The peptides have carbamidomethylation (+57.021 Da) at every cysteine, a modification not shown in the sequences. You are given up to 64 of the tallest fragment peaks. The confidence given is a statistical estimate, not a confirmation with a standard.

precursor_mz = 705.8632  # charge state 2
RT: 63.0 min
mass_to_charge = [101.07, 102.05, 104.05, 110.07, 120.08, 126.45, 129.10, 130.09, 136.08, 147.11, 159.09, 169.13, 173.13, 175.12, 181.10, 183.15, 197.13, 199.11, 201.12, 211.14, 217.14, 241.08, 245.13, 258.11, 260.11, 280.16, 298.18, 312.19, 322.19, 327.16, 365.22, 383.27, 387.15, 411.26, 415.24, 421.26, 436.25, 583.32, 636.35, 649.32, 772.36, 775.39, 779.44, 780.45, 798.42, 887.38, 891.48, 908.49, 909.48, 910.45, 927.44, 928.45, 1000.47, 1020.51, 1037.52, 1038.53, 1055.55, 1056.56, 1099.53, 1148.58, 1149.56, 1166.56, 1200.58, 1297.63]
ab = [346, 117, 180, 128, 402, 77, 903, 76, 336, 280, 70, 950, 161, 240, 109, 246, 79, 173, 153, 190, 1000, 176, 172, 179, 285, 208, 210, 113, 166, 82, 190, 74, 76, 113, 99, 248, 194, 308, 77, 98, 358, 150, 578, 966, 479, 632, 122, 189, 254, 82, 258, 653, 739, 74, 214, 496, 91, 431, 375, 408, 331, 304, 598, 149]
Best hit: IPTVIDSYAEFR, probability 0.90
Modified residues: none; Molecular formula: C65H99N15O20; Monoisotopic mass: 1409.7191 Da; Mass error: -5.1 ppm; Explained intensity: 29%; Backbone bonds with an ion: 8 of 11; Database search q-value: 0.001; Protein match: Glycosyl transferase family 1 domain-containing protein (SMACR_05699, A0A8S8ZNX9); Position in protein: 646-657; Organism: Sordaria macrospora; Termini: one end was not made by the enzyme
Fragment matches:
m/z 102.05: immonium E
m/z 120.08: immonium F
m/z 136.08: immonium Y
m/z 175.12: y1
m/z 183.15: a2
m/z 211.14: b2
m/z 280.16: PTV-H2O internal
m/z 298.18: PTV internal
m/z 312.19: b3
m/z 322.19: y2
m/z 383.27: a4
m/z 411.26: b4
m/z 649.32: y11 2+
m/z 772.36: y6
m/z 887.38: y7
m/z 1000.47: y8
m/z 1099.53: y9
m/z 1200.58: y10
m/z 1297.63: y11

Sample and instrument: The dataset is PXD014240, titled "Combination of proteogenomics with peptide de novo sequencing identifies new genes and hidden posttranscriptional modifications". The material is from Sordaria macrospora. Sample details: strain: R19027 (wild type); genotype: wild type; genome: PRJNA391581; material: mycelium; time: 7 days; medium: BMM liquid medium; method: trypsin digestion, pH 8. The digesting enzyme was trypsin.